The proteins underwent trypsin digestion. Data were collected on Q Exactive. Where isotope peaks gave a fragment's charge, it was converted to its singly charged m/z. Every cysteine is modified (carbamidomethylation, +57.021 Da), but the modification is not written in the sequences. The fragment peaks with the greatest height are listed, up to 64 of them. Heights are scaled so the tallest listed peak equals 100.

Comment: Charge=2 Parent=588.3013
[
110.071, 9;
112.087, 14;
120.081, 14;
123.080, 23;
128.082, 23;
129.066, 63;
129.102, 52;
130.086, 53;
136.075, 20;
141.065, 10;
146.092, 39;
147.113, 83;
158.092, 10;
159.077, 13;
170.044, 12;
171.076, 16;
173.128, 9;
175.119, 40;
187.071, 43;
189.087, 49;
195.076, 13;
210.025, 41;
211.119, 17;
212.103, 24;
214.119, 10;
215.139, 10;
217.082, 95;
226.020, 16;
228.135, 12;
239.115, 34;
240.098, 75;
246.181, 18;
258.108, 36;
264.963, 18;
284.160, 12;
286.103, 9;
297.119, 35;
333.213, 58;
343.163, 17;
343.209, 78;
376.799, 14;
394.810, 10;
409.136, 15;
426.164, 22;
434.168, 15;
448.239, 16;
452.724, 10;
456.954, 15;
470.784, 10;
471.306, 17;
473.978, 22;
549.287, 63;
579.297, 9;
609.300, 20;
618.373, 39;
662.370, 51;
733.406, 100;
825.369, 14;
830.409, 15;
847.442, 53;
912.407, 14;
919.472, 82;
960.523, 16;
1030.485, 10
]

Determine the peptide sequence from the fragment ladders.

Precursor m/z = 588.3013, charge = 2+, neutral mass = 1174.588 Da.

y series, read from the C-terminus, beginning at water plus a proton (19.018):
y1 147.113: +128.095 = K
y2 246.181: +99.068 = V
y3 333.213: +87.032 = S
y4 448.239: +115.026 = D
y5 549.287: +101.048 = T
y6 662.370: +113.083 = L/I
y7 733.406: +71.036 = A
y? 919.472: +186.066 = a gap that fits W, or A + D, or E + G (order open)
Step from the final y ion to the whole peptide (MH+): 256.12 = a gap consistent with Q + Q

That gives [256.12 Da][186.066 Da]ALTDSVK; these steps do not settle the rest. L is written for L/I.

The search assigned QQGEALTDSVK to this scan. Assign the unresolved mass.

256.12 = QQ (calculated 256.117)
186.066 = GE (calculated 186.064)
Whole peptide: calculated 1174.583 Da, measured 1174.588.

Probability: 0.99
Peak assignments: 129.102: y1-H2O | 130.086: y1-NH3 | 147.113: y1 | 159.077: int GE-CO | 187.071: int GE | 189.087: int TD-CO | 215.139: int LT | 217.082: int TD | 239.115: b2-H2O | 240.098: b2-NH3 | 246.181: y2 | 258.108: int GEA | 297.119: b3-NH3 | 333.213: y3 | 426.164: b4-NH3 | 448.239: y4 | 549.287: y5 | 579.297: p-H2O++ | 609.300: b6-H2O | 662.370: y6 | 733.406: y7 | 825.369: b8-H2O | 912.407: b9-H2O | 919.472: y9